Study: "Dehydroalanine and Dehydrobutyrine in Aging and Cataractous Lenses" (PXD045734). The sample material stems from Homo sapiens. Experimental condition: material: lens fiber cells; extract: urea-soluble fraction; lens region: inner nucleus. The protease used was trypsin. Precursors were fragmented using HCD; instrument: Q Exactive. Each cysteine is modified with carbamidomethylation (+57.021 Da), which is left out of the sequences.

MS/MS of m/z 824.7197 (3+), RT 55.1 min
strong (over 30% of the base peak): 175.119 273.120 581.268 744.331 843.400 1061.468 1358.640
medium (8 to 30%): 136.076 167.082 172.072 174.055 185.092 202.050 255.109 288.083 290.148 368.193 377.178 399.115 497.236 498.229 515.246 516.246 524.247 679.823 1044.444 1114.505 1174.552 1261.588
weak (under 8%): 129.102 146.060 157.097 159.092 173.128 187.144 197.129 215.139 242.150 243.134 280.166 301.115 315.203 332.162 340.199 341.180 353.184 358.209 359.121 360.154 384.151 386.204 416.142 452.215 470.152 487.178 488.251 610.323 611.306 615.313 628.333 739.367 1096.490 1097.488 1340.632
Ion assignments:
175.119 y1 +R
290.148 y2 +D
377.178 y3 +S
524.247 y4 +F
581.268 y5 +G
744.331 y6 +Y
843.400 y7 +V
1061.468 y8 +W(diox)
1174.552 y9 +L
1261.588 y10 +S
1358.640 y11 +P
679.823 y11++
172.072 b2 +GN
273.120 b3 +T
386.204 b4 +I
515.246 b5 +E
628.333 b6 +I
1114.505 b11
360.154 y3-NH3
1044.444 y8-NH3
1340.632 y11-H2O
255.109 b3-H2O
368.193 b4-H2O
497.236 b5-H2O
610.323 b6-H2O
611.306 b6-NH3
739.367 b7-NH3
1096.490 b11-H2O
358.209 a4
157.097 PS-CO internal
167.082 PS-H2O internal
185.092 PS internal
187.144 TI-CO internal
197.129 TI-H2O internal
215.139 TI internal
242.150 IQ internal
243.134 IE internal
288.083 GDD internal
301.115 QGD internal
332.162 LW(diox) internal
359.121 GDDA internal
416.142 QGDD internal
516.246 PSLW(diox) internal
615.313 PSLW(diox)V internal
136.076 imm Y
159.092 imm W
1097.488 b11-H2O isotope
Ranking:
1. GNTIEIQGDDAPSLW(diox)VYGFSDR (90%)
Mods: dioxidation on W15
Elemental formula: C108H158N28O39
Error: +5.3 ppm
Explained intensity: 86%
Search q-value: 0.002
Protein match: Beta-crystallin B1 (CRYBB1, P53674)
Residues: 161-182
Species: Homo sapiens
Neutral mass: 2471.137 Da